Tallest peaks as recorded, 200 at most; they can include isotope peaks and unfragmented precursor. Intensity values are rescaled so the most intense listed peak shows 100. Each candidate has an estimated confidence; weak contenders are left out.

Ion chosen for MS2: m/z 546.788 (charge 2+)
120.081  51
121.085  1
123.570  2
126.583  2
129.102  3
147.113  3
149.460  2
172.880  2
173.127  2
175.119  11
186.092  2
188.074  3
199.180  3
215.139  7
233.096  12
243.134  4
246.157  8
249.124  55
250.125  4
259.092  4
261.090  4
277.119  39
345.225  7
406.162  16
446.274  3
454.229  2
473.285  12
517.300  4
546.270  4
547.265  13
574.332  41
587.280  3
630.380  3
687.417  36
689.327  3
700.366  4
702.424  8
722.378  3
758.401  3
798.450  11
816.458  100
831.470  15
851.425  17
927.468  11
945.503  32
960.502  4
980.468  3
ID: FEELTQVAR - very strong
Formula: C48H77N13O16; Share of listed intensity explained: 75%; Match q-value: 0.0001; Organism: Trichoplusia ni
What each peak is:
imm F: 120.08
imm F M+1: 121.09
y1: 175.12
int(LT): 215.14
int(EL): 243.13
y2: 246.16
a2: 249.12
a2 M+1: 250.13
int(EE): 259.09
b2: 277.12
y3: 345.23
b3: 406.16
y4: 473.29
y5: 574.33
y6: 687.42
y7-H2O: 798.45
y7: 816.46
y8: 945.50

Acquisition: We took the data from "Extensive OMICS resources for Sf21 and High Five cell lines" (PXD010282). The study's record names Spodoptera frugiperda and Trichoplusia ni. Conditions of this sample: strain: High Five; material: cells; extract: tryptic peptides, high pH reversed-phase prefractionated; method: MaxQuant Andromeda peak list, HCD FTMS. The proteins underwent trypsin digestion. The software merged each recognised isotope cluster into one peak at charge 1.